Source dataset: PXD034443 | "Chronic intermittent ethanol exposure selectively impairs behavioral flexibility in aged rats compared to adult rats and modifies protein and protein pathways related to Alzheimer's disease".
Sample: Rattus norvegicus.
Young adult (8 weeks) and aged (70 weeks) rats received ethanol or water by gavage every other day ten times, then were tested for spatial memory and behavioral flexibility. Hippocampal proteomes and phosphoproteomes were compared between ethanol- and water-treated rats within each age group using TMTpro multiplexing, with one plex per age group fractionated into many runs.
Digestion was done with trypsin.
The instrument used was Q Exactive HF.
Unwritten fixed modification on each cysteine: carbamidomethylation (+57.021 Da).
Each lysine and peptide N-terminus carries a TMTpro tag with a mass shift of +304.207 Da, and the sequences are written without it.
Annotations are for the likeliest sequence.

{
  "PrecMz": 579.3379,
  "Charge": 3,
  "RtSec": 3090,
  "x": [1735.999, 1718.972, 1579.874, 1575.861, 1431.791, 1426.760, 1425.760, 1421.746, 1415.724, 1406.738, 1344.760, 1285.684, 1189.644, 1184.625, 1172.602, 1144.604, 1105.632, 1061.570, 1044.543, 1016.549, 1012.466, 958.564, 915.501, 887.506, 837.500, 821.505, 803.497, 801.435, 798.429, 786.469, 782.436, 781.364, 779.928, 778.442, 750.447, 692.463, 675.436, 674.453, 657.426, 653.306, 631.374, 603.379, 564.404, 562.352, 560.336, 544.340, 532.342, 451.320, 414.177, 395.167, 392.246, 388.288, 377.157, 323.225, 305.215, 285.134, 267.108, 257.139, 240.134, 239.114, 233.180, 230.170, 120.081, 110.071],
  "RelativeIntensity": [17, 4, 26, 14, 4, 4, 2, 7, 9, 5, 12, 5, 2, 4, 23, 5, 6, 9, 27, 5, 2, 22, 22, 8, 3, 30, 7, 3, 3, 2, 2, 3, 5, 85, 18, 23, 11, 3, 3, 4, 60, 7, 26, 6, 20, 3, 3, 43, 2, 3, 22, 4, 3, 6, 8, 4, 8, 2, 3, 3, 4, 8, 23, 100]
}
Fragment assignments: [(110.071, "immonium H"), (778.442, "b5+"), (631.374, "b4+"), (451.320, "y1+"), (821.505, "y4+"), (1044.543, "b7+"), (564.404, "y2+"), (692.463, "y3+"), (120.081, "immonium F"), (1172.602, "b8+"), (958.564, "y5+"), (915.501, "b6+"), (392.246, "b1+"), (560.336, "b3+"), (750.447, "a5+"), (1735.999, "prec+"), (1344.760, "y9+"), (675.436, "y3-NH3+"), (887.506, "a6+"), (305.215, "whole tag"), (267.108, "int(HE)"), (603.379, "a4+"), (803.497, "y4-H2O+"), (1105.632, "y6+"), (1285.684, "b9+"), (1016.549, "a7+"), (1144.604, "a8+"), (285.134, "int(FH)"), (653.306, "int(PAAFHE)"), (377.157, "int(HEQ-H2O)"), (239.114, "int(HE-CO)"), (395.167, "int(HEQ)"), (674.453, "y3-H2O+"), (240.134, "int(PAA)"), (532.342, "a3+"), (257.139, "int(FH-CO)"), (414.177, "int(FHE)")]
Interpretation: SPAAFHEQIK (confidence 99%)
Modified residues: only the fixed ones | Chemical formula: C67[13C]14H128N16[15N]4O21 | Theoretical neutral mass: 1734.9914 Da | Precursor mass error: +0.3 ppm | Matched intensity: 82% | From protein: Myocardin related transcription factor B (Mrtfb, A0A8I6GJE3) | Order not fixed by the main ion series: P2-A3